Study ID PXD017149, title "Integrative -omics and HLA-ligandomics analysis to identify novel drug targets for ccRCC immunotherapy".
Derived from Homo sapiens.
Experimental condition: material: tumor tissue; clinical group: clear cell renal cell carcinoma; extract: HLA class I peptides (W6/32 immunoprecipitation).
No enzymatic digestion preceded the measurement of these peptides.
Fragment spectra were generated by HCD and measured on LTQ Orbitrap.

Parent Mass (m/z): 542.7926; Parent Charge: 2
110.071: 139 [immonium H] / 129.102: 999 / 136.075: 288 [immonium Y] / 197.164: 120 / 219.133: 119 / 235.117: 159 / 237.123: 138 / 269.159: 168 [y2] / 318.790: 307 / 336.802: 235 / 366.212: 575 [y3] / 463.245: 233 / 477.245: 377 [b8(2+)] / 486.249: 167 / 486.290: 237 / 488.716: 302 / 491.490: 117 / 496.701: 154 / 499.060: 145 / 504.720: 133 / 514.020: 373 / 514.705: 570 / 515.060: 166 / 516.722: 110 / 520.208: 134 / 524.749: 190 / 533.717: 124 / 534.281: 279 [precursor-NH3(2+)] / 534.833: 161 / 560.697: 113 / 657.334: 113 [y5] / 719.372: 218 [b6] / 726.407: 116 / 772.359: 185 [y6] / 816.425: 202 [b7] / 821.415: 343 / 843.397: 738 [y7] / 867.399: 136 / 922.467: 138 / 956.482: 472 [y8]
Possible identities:
* KLADQYPHL	99%
Modifications: none
Calculated mass: 1083.5713 Da
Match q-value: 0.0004
Neutral mass: 1083.571 Da
Stretches of unproven order: Q5-Y6